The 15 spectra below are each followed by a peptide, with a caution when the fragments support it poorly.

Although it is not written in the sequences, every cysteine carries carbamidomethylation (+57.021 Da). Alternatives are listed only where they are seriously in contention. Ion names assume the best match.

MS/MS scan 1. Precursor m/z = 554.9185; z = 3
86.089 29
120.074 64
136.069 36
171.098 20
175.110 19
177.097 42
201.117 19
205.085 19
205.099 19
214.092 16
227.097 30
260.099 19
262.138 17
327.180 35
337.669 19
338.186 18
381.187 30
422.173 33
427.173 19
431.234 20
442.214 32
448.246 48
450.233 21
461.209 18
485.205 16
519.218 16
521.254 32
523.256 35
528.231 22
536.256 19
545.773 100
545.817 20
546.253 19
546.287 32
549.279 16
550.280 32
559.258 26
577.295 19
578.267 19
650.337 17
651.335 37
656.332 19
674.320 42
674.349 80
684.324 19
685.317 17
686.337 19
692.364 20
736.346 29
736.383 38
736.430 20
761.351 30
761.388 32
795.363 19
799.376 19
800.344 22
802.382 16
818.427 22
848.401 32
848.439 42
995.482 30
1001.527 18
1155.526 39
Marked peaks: 674.349 = y6, 448.246 = y4, 1155.526 = y10, 761.388 = y7, 848.401 = y8, 995.482 = y9, 381.187 = y7++, 656.332 = y6-H2O, 205.099 = b2, 337.669 = y6++, 577.295 = y5, 578.267 = y10++
Candidate: GFGFVCFSSPEEATK (high)
Matched intensity: 22%

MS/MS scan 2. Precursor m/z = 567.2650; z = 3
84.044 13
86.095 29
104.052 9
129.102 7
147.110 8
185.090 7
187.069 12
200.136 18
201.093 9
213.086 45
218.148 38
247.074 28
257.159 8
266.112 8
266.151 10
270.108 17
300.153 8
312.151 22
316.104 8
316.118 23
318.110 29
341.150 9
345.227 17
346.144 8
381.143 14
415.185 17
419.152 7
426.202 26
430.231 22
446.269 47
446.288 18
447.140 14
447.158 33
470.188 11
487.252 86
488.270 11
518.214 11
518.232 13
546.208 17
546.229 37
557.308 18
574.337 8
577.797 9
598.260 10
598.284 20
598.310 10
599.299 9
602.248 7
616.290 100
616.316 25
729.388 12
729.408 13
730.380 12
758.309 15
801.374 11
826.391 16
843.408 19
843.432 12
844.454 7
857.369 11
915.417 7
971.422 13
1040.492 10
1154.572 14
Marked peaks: 616.290 = y6, 487.252 = y5, 213.086 = internal-PD, 218.148 = y2, 546.229 = b5, 447.158 = b4, 318.110 = b3, 86.095 = imm. L/I, 247.074 = b2, 426.202 = internal-PDVN, 316.118 = internal-DAE, 430.231 = y4, 598.284 = y6-H2O, 415.185 = internal-DAEV, 270.108 = internal-GPD, 826.391 = y8-NH3, 758.309 = b7, 1154.572 = y11, 971.422 = b9, 84.044 = imm. E-H2O, 518.232 = a5, 843.432 = y8, 729.388 = y7, 857.369 = b8, 1040.492 = y10-NH3, 104.052 = imm. M, 577.797 = y11++, 147.110 = y1, 129.102 = y1-H2O
Candidate: MDAEVPDVNIEGPDAK (very high)
Matched intensity: 61%

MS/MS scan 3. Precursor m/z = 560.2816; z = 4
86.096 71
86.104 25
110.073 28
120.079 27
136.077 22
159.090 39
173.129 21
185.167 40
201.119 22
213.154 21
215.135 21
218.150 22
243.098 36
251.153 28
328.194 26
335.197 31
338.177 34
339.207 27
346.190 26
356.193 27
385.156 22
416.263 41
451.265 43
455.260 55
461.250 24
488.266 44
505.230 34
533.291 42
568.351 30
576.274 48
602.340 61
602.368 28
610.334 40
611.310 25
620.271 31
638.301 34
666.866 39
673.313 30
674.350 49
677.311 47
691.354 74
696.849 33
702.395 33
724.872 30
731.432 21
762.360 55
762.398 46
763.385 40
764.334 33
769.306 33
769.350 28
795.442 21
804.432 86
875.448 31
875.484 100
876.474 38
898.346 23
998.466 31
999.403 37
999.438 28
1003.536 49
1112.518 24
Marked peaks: 875.484 = b10, 804.432 = b9, 691.354 = b8, 86.096 = imm. L/I, 602.340 = y4, 762.360 = y5, 1003.536 = b11, 533.291 = b6, 416.263 = y3, 159.090 = imm. W, 875.448 = y6, 673.313 = b14-H2O++, 110.073 = imm. H
Candidate: GHPLGATGLAQCAELCWQLR (high)
Matched intensity: 31%

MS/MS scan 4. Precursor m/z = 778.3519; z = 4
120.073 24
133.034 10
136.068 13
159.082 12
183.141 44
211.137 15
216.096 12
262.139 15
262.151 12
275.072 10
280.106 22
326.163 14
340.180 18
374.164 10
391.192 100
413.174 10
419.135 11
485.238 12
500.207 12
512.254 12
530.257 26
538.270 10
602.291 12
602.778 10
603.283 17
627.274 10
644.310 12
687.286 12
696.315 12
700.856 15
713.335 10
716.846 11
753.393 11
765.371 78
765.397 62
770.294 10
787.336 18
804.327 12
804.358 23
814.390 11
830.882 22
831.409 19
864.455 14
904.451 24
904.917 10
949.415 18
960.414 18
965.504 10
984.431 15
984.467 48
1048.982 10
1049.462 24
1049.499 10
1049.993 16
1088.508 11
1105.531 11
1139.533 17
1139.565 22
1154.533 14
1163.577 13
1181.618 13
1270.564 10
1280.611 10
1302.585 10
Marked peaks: 391.192 = y3, 765.371 = y13++, 530.257 = b5, 830.882 = y14++, 960.414 = y8-NH3, 603.283 = y15+++, 984.431 = y16++, 804.327 = b7, 216.096 = b2, 512.254 = b5-H2O, 644.310 = b6, 716.846 = y12++, 413.174 = b4-H2O, 627.274 = b6-NH3, 374.164 = y3-NH3, 602.778 = y10++
Candidate: TNTNVNCPIECFMPLDVQADREDSRE (high)
Matched intensity: 32%

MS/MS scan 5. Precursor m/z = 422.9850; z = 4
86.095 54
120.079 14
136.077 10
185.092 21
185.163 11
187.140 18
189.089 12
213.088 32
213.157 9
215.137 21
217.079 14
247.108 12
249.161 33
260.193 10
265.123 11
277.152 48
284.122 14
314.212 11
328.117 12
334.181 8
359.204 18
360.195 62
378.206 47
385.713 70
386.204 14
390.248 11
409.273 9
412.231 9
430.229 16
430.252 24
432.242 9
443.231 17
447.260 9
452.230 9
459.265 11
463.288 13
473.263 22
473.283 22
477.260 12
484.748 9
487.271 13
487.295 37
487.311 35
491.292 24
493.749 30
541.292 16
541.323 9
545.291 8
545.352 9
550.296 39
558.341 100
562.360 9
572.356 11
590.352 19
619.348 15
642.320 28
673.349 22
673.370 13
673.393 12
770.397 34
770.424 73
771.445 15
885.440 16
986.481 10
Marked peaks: 558.341 = y5, 770.424 = y7, 385.713 = y7++, 360.195 = b3-H2O, 86.095 = imm. L/I, 277.152 = b2, 378.206 = b3, 550.296 = y10++, 487.295 = y4, 249.161 = a2, 213.088 = internal-DP, 493.749 = y9++, 491.292 = b4, 473.283 = b4-H2O, 185.092 = internal-PS, 590.352 = b5, 443.231 = y8++, 885.440 = y8, 541.292 = y10-H2O++, 673.370 = y6, 328.117 = internal-DPD, 314.212 = internal-TLV, 390.248 = y3, 572.356 = b5-H2O, 136.077 = imm. Y, 986.481 = y9, 562.360 = a5, 412.231 = internal-APSR, 541.323 = y5-NH3, 484.748 = y9-H2O++
Candidate: LYTLVLTDPDAPSRK (very high)
Matched intensity: 63%

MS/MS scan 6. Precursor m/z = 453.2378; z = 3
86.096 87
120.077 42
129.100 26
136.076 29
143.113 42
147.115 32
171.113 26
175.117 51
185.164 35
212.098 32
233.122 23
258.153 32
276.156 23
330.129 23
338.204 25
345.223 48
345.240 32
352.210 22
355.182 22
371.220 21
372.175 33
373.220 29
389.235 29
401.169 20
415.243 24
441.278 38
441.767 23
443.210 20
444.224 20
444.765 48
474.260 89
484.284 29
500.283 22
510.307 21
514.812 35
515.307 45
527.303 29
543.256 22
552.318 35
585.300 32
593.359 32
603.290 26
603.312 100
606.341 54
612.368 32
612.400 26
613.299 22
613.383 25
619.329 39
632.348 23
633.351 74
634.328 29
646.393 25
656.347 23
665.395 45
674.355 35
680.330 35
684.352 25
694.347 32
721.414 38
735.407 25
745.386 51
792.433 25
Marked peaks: 603.312 = y5, 474.260 = y4, 86.096 = imm. L/I, 745.386 = y7, 175.117 = y1, 345.223 = y3, 185.164 = a2, 674.355 = y6, 372.175 = internal-LEE, 585.300 = y5-H2O, 684.352 = b7, 656.347 = y6-H2O, 330.129 = internal-EEA, 444.224 = y9++, 443.210 = internal-LEEA
Candidate: VLEEAAAAEEGLR (very high)
Matched intensity: 31%

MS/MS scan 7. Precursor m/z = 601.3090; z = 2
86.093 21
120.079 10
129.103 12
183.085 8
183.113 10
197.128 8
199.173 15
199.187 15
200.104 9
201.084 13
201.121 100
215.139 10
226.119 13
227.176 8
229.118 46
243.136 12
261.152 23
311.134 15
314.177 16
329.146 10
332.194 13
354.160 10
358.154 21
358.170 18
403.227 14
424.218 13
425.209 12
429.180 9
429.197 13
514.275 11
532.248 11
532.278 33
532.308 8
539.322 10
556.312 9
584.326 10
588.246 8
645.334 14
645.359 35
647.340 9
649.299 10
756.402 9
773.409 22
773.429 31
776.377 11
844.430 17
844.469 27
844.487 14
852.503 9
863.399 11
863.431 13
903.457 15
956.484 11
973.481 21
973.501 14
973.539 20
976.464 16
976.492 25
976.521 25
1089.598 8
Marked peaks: 201.121 = a2, 229.118 = b2, 645.359 = y6, 532.278 = y5, 844.469 = y8, 261.152 = y2, 773.409 = y7, 314.177 = y6-H2O++, 311.134 = internal-EAQ-H2O, 973.501 = y9, 403.227 = y4, 332.194 = y3, 429.197 = b4, 129.103 = y1-H2O, 956.484 = y9-NH3, 329.146 = internal-EAQ, 756.402 = y7-NH3
Candidate: DLEAQIEAANK (very high)
Matched intensity: 42%

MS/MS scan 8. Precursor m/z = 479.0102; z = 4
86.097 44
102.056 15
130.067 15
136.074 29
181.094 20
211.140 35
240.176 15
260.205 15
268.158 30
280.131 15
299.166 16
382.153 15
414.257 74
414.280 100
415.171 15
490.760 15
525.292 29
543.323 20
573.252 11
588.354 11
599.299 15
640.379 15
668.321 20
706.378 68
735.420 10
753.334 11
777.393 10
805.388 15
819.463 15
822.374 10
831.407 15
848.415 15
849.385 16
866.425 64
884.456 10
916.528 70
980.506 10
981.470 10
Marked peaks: 414.280 = y4, 916.528 = y8, 706.378 = y6, 866.425 = b8-H2O, 86.097 = imm. L/I, 136.074 = imm. Y, 543.323 = y5, 668.321 = b6-H2O, 299.166 = b3, 102.056 = imm. E, 599.299 = b5, 819.463 = y7, 980.506 = b9-NH3
Candidate: INAWNSPTLPIYEPGLK (high)
Matched intensity: 52%

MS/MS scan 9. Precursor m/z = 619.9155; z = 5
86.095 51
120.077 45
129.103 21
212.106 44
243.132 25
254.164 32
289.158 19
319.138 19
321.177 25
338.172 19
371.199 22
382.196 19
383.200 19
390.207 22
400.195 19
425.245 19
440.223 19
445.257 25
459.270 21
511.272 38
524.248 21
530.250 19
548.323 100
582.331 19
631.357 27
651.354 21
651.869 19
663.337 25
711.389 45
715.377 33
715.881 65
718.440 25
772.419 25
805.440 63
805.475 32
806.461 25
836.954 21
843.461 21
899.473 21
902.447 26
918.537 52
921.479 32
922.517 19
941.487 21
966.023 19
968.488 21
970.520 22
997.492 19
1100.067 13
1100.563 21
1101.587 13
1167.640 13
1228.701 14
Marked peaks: 86.095 = imm. L/I, 711.389 = b6, 511.272 = b4, 715.377 = y12++, 254.164 = b2, 445.257 = y4, 371.199 = y3-NH3, 968.488 = b8, 1100.563 = y9, 289.158 = y2, 383.200 = b3, 440.223 = b7-H2O++, 1100.067 = y19++
Candidate: RPEQVTWAAQEQELESLREQLEGVNR (high)
Matched intensity: 25%

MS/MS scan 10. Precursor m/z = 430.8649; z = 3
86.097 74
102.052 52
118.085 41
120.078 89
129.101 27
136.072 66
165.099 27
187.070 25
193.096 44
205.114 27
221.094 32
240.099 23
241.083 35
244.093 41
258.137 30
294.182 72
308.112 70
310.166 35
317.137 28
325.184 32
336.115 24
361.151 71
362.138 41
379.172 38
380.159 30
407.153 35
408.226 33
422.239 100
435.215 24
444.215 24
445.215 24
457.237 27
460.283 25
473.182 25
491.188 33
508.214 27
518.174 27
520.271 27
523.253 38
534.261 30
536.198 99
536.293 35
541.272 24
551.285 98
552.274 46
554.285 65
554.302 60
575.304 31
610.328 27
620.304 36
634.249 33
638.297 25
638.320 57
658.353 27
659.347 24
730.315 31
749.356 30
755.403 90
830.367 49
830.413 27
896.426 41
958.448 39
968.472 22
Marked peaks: 536.198 = b5, 755.403 = y7, 118.085 = y1, 244.093 = b3, 407.153 = b4, 730.315 = b7, 658.353 = y6, 187.070 = b2, 444.215 = y4-H2O
Candidate: ADGYEPPVQESV (very high)
Matched intensity: 16%

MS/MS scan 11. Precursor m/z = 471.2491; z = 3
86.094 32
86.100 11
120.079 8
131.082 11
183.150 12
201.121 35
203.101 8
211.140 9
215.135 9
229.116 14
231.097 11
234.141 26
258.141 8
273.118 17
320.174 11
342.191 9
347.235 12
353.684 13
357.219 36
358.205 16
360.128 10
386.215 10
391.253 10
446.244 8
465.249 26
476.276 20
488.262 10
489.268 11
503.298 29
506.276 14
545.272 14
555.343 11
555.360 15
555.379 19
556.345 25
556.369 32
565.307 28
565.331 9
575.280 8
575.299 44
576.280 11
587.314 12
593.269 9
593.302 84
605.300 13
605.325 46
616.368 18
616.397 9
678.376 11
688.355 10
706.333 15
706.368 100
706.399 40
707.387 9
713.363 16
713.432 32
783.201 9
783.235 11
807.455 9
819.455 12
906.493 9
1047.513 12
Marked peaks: 706.368 = y6, 593.302 = b5, 605.325 = y5, 575.299 = b5-H2O, 706.399 = b6, 201.121 = b3-H2O++, 86.094 = imm. L/I, 234.141 = y2, 465.249 = precursor-H2O+++, 476.276 = y4, 506.276 = b4, 353.684 = y6++, 819.455 = y7, 1047.513 = b9-H2O, 347.235 = y3, 587.314 = y5-H2O, 576.280 = b5-NH3, 231.097 = internal-TE, 320.174 = b2, 688.355 = y6-H2O, 391.253 = a3, 488.262 = b4-H2O, 906.493 = y8, 807.455 = b7
Candidate: RYVSSLTEEISK (very high)
Matched intensity: 53%

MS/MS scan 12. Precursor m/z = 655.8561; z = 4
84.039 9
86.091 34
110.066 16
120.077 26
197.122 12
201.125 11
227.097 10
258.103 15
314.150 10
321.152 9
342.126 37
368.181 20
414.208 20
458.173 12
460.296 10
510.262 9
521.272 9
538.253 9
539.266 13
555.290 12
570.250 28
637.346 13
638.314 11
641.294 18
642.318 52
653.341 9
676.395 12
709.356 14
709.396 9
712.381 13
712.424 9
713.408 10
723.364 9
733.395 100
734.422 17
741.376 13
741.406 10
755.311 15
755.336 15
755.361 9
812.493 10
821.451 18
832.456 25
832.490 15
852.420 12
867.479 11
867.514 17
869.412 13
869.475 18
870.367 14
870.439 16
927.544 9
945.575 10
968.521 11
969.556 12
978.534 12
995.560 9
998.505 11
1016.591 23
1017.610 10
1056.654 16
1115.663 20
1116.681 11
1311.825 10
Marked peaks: 733.395 = y7, 642.318 = b7, 1016.591 = y10, 1115.663 = y11, 414.208 = b5, 555.290 = internal-PTGAVE, 852.420 = b9-NH3, 968.521 = b10, 460.296 = y4, 927.544 = y9-H2O
Candidate: SPTGAVEVQVPEDPVVALVGTDATLR (high)
Matched intensity: 26%

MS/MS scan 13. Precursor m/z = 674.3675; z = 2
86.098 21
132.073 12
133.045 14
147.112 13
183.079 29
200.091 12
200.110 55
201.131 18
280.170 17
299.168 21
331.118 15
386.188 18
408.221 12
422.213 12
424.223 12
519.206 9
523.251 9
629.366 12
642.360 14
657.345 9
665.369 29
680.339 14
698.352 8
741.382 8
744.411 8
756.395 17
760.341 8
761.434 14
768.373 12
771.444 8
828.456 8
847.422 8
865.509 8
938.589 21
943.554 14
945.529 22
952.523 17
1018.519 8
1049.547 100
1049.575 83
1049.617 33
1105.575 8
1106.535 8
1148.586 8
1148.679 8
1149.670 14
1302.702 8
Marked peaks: 1049.575 = y10, 665.369 = y6, 183.079 = b2-NH3, 299.168 = b3, 86.098 = imm. L/I, 952.523 = y9, 761.434 = y7-NH3, 147.112 = y1, 408.221 = y3
Candidate: AQVPSSLGSLFNK (high)
Matched intensity: 28%

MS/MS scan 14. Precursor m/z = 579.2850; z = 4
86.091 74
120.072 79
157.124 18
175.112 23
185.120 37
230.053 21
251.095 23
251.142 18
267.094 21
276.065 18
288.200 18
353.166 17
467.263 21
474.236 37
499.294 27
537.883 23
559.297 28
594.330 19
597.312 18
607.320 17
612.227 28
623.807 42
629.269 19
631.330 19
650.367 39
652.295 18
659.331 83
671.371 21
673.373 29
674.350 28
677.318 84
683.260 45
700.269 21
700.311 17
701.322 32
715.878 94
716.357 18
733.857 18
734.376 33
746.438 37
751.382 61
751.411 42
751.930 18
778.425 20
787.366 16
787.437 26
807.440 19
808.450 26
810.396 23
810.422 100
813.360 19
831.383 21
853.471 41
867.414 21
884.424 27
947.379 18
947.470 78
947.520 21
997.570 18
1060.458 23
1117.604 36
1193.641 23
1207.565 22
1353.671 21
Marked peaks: 715.878 = y13++, 659.331 = y12++, 947.470 = y8, 751.382 = y14++, 683.260 = b8-NH3, 623.807 = y11++, 650.367 = y6, 474.236 = y8++, 612.227 = b7-NH3, 559.297 = y10++, 884.424 = b10, 810.396 = y7, 813.360 = b9, 629.269 = b7, 700.311 = b8
Candidate: NAGGEEAALALAEGLHCGSALFR (high)
Matched intensity: 32%

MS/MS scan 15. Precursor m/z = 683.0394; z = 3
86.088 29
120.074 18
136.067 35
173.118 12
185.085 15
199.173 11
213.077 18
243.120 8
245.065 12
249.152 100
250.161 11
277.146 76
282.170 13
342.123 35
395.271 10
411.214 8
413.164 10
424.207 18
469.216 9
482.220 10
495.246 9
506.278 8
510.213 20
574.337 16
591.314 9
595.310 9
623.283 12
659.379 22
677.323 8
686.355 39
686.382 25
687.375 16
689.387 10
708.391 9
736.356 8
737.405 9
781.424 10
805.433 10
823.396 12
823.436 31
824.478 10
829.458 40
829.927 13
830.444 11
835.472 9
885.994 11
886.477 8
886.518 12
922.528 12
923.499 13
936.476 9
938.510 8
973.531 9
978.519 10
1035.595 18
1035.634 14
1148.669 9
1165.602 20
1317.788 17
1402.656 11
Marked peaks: 829.458 = y17++, 687.375 = b7, 737.405 = y15++, 886.477 = b19++
Candidate: FGANAILGVSLAVCKAGAAEK (low)

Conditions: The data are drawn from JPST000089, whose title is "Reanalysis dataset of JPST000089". The sample was prepared from Homo sapiens. Fibroblast protein digest analysed without prefractionation on a 2 m monolithic silica C18 capillary column, TripleTOF 5600; searched with ProteinPilot, X!Tandem and Comet against UniProt/Swiss-Prot human, 1% FDR by target-decoy. The proteins had been digested by trypsin. Data were collected on TripleTOF 5600.